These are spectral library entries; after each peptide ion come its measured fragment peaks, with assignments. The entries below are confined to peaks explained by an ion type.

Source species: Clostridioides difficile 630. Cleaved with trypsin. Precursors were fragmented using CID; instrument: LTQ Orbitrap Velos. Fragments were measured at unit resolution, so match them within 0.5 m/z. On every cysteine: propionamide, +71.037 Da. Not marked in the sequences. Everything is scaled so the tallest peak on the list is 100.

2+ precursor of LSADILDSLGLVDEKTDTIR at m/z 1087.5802
-----
• Mz: 369.28, height: 6, ion: b4-H2O
• Mz: 389.38, height: 6, ion: y3
• Mz: 472.35, height: 6, ion: a5
• Mz: 500.36, height: 6, ion: b5
• Mz: 605.36, height: 11, ion: y5
• Mz: 724.27, height: 8, ion: y13^2
• Mz: 728.57, height: 5, ion: b7
• Mz: 733.57, height: 20, ion: y6
• Mz: 734.55, height: 6, ion: y6 M+1
• Mz: 781.51, height: 7, ion: y14^2
• Mz: 797.59, height: 8, ion: b8-H2O
• Mz: 815.55, height: 5, ion: b8
• Mz: 838.19, height: 16, ion: y15^2
• Mz: 844.60, height: 11, ion: y7-H2O
• Mz: 845.65, height: 6, ion: y7-H2O M+1
• Mz: 862.56, height: 50, ion: y7
• Mz: 863.55, height: 22, ion: y7 M+1
• Mz: 894.84, height: 36, ion: y16^2
• Mz: 910.62, height: 7, ion: b9-H2O
• Mz: 928.60, height: 8, ion: b9
• Mz: 952.25, height: 10, ion: y17^2
• Mz: 967.71, height: 10, ion: b10-H2O
• Mz: 977.60, height: 50, ion: y8
• Mz: 978.68, height: 23, ion: y8 M+1
• Mz: 985.49, height: 11, ion: b10
• Mz: 1076.66, height: 33, ion: y9
• Mz: 1077.80, height: 16, ion: y9 M+1
• Mz: 1189.75, height: 23, ion: y10
• Mz: 1190.84, height: 13, ion: y10 M+1
• Mz: 1246.78, height: 100, ion: y11
• Mz: 1247.84, height: 58, ion: y11 M+1
• Mz: 1359.86, height: 20, ion: y12
• Mz: 1360.94, height: 13, ion: y12 M+1
• Mz: 1446.96, height: 58, ion: y13
• Mz: 1447.97, height: 38, ion: y13 M+1
• Mz: 1543.99, height: 6, ion: y14-H2O
• Mz: 1561.94, height: 28, ion: y14
• Mz: 1562.98, height: 25, ion: y14 M+1
• Mz: 1675.12, height: 9, ion: y15
• Mz: 1786.05, height: 7, ion: b17
• Mz: 1787.06, height: 8, ion: b17 M+1
-----
Estimated probability: 99%

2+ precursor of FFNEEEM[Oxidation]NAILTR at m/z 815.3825
-----
• Mz: 267.13, height: 8, ion: a2
• Mz: 276.13, height: 20, ion: y2
• Mz: 295.18, height: 6, ion: b2
• Mz: 371.34, height: 5, ion: y3-H2O
• Mz: 389.30, height: 100, ion: y3
• Mz: 390.28, height: 8, ion: y3 M+1
• Mz: 502.35, height: 57, ion: y4
• Mz: 503.37, height: 11, ion: y4 M+1
• Mz: 510.36, height: 4, ion: a4
• Mz: 520.22, height: 5, ion: b4-H2O
• Mz: 521.21, height: 6, ion: b4-NH3
• Mz: 538.32, height: 16, ion: b4
• Mz: 573.49, height: 22, ion: y5
• Mz: 574.41, height: 5, ion: y5 M+1
• Mz: 649.41, height: 4, ion: b5-H2O
• Mz: 650.42, height: 17, ion: b5-NH3
• Mz: 651.37, height: 4, ion: b5-NH3 M+1
• Mz: 667.25, height: 20, ion: b5
• Mz: 668.51, height: 60, ion: y11^2
• Mz: 687.50, height: 29, ion: y6
• Mz: 688.52, height: 7, ion: y6 M+1
• Mz: 796.49, height: 16, ion: b6
• Mz: 806.65, height: 18, ion: prec-H2O^2
• Mz: 834.53, height: 32, ion: y7
• Mz: 835.50, height: 12, ion: y7 M+1
• Mz: 926.41, height: 4, ion: b7-NH3
• Mz: 943.39, height: 11, ion: b7
• Mz: 944.56, height: 3, ion: b7 M+1
• Mz: 946.56, height: 4, ion: y8-NH3
• Mz: 963.52, height: 69, ion: y8
• Mz: 964.52, height: 27, ion: y8 M+1
• Mz: 1040.48, height: 5, ion: b8-NH3
• Mz: 1057.46, height: 10, ion: b8
• Mz: 1075.59, height: 7, ion: y9-NH3
• Mz: 1092.60, height: 61, ion: y9
• Mz: 1093.62, height: 30, ion: y9 M+1
• Mz: 1110.46, height: 9, ion: b9-H2O
• Mz: 1111.48, height: 17, ion: b9-NH3
• Mz: 1112.53, height: 8, ion: b9-NH3 M+1
• Mz: 1128.49, height: 30, ion: b9
• Mz: 1129.58, height: 15, ion: b9 M+1
• Mz: 1221.63, height: 28, ion: y10
• Mz: 1222.81, height: 12, ion: y10 M+1
• Mz: 1224.53, height: 30, ion: b10-NH3
• Mz: 1225.59, height: 19, ion: b10-NH3 M+1
• Mz: 1241.55, height: 69, ion: b10
• Mz: 1242.56, height: 32, ion: b10 M+1
• Mz: 1335.71, height: 25, ion: y11
• Mz: 1336.71, height: 16, ion: y11 M+1
• Mz: 1354.71, height: 23, ion: b11
• Mz: 1355.70, height: 12, ion: b11 M+1
• Mz: 1438.76, height: 8, ion: b12-NH3
• Mz: 1455.79, height: 12, ion: b12
• Mz: 1456.77, height: 9, ion: b12 M+1
-----
Estimated probability: 99%

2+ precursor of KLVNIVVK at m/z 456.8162
-----
• Mz: 147.14, height: 11, ion: y1
• Mz: 246.22, height: 9, ion: y2
• Mz: 345.24, height: 6, ion: y3
• Mz: 568.31, height: 7, ion: b5
• Mz: 572.32, height: 18, ion: y5
• Mz: 573.44, height: 5, ion: y5 M+1
• Mz: 667.43, height: 14, ion: b6
• Mz: 668.56, height: 6, ion: b6 M+1
• Mz: 671.45, height: 50, ion: y6
• Mz: 766.53, height: 26, ion: b7
• Mz: 784.54, height: 100, ion: y7
• Mz: 785.52, height: 52, ion: y7 M+1
-----
Estimated probability: 99%

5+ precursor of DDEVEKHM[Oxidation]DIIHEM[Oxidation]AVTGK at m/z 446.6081
-----
• Mz: 204.11, height: 2, ion: y2
• Mz: 231.06, height: 3, ion: b2
• Mz: 305.19, height: 44, ion: y3
• Mz: 427.43, height: 9, ion: b7^2
• Mz: 431.16, height: 19, ion: a4
• Mz: 475.24, height: 51, ion: y5
• Mz: 500.85, height: 27, ion: b8^2
• Mz: 609.57, height: 100, ion: b15^3
-----
Estimated probability: 98%

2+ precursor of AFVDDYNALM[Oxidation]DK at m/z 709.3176
-----
• Mz: 219.13, height: 11, ion: b2
• Mz: 318.19, height: 13, ion: b3
• Mz: 391.24, height: 10, ion: y3-H2O
• Mz: 409.20, height: 30, ion: y3
• Mz: 433.24, height: 9, ion: b4
• Mz: 522.32, height: 27, ion: y4
• Mz: 548.28, height: 15, ion: b5
• Mz: 593.38, height: 28, ion: y5
• Mz: 600.36, height: 61, ion: y10^2
• Mz: 700.36, height: 30, ion: prec-H2O^2
• Mz: 870.40, height: 41, ion: y7
• Mz: 896.42, height: 14, ion: b8
• Mz: 985.51, height: 34, ion: y8
• Mz: 1009.57, height: 19, ion: b9
• Mz: 1100.53, height: 100, ion: y9
• Mz: 1101.54, height: 11, ion: y9 M+1
• Mz: 1156.54, height: 14, ion: b10
• Mz: 1199.57, height: 49, ion: y10
• Mz: 1200.65, height: 10, ion: y10 M+1
-----
Estimated probability: 99%

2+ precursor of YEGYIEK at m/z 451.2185
-----
• Mz: 265.14, height: 28, ion: a2
• Mz: 276.17, height: 2, ion: y2
• Mz: 293.12, height: 30, ion: b2
• Mz: 389.30, height: 3, ion: y3
• Mz: 442.02, height: 23, ion: prec-H2O^2
• Mz: 609.36, height: 100, ion: y5
• Mz: 610.36, height: 10, ion: y5 M+1
• Mz: 738.43, height: 12, ion: y6
• Mz: 739.42, height: 2, ion: y6 M+1
-----
Estimated probability: 99%